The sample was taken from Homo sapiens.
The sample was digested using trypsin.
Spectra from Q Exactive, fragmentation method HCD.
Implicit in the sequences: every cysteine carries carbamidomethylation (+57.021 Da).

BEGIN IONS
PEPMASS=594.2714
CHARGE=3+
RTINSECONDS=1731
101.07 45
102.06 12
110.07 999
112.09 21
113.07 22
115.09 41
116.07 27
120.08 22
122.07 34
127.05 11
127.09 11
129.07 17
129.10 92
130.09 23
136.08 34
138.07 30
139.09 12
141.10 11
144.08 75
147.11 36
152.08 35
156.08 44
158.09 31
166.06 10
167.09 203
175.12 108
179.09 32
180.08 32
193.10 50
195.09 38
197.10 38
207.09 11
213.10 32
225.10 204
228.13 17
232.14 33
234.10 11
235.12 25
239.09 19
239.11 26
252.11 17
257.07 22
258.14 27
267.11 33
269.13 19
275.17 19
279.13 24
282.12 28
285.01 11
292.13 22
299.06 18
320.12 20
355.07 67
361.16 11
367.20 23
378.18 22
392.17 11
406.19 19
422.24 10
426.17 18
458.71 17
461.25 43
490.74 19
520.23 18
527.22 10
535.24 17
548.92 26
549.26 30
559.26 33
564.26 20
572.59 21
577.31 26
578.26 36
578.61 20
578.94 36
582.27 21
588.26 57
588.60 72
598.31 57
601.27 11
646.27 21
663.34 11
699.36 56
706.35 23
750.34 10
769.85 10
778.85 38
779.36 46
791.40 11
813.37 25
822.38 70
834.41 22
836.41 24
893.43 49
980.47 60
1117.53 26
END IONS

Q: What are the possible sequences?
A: HSGGSHTHSGHTHSQAR [confident, 99%]

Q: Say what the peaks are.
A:
imm H	110.07
b2	225.10
int(GH-CO)	167.09
y1	175.12
p-NH3+++	588.60
y16++	822.38
y9	980.47
p-H2O+++	588.26
y5	598.31
y6	699.36
y8	893.43
y15++ isotope	779.36
imm Q	101.07
y4	461.25
a2	197.10
int(GH)	195.09
y15++	778.85
y10++	559.26
y1-NH3	158.09
b3	282.12
y10	1117.53
int(HT)	239.11
y16-H2O++	813.37
y7	836.41
b7-H2O	646.27
imm R-NH3	112.09
y9++	490.74
b5	426.17
y11-NH3++	601.27
b2-H2O	207.09
b8-H2O++	392.17
y14++	750.34
y15-H2O++	769.85

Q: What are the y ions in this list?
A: y1, y4, y5, y6, y7, y8, y9, y10, y14, y15 and y16.